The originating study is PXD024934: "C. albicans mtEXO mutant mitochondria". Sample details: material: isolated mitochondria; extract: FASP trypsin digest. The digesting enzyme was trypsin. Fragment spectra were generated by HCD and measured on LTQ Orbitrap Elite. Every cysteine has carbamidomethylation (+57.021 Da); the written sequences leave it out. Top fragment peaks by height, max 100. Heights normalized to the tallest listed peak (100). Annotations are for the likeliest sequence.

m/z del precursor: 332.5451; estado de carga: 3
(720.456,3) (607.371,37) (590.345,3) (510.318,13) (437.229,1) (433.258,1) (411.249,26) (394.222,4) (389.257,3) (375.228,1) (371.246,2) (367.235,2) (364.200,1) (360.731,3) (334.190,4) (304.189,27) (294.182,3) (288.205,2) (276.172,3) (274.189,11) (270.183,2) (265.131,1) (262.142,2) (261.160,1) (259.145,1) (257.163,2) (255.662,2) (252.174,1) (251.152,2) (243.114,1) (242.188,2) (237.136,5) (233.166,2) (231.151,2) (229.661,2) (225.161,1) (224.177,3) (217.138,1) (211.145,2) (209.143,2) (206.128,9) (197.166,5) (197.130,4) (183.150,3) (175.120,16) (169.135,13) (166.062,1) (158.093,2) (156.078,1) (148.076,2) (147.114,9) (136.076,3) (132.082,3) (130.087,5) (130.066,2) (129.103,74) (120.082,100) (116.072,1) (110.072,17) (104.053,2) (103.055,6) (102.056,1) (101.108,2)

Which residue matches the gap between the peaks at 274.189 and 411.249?
Gap of 137.060 observed, consistent with residue mass 137.059 for histidine (H).

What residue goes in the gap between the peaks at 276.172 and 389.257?
Gap 113.085: leucine or isoleucine (L/I), residue mass 113.084.

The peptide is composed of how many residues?
Residue count: 8.

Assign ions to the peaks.
175.12,y1 +R
274.19,y2 +V
411.25,y3 +H
206.13,y3(2+)
510.32,y4 +V
255.66,y4(2+)
607.37,y5 +P
304.19,y5(2+)
720.46,y6 +L
360.73,y6(2+)
276.17,b2 +FK
389.26,b3 +L
158.09,y1-NH3
257.16,y2-NH3
394.22,y3-NH3
590.35,y5-NH3
259.15,b2-NH3
371.25,b3-H2O
169.14,internal-PV-CO
183.15,internal-LP-CO
197.13,internal-PV
209.14,internal-VH-CO
211.15,internal-LP
237.14,internal-VH
242.19,internal-KL
334.19,internal-PVH
433.26,internal-PVHV
101.11,immonium K
110.07,immonium H
120.08,immonium F

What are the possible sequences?
* FKLPVHVR, 0.99

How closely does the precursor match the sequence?
Since the calculated m/z is 332.5431, the error works out to +5.9 ppm.

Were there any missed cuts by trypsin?
Missed after K2; count 1.

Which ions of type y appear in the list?
y1, y2, y3, y4, y5 and y6.

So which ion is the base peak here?
m/z 120.082 is assigned as immonium F, that is, the immonium ion of phenylalanine.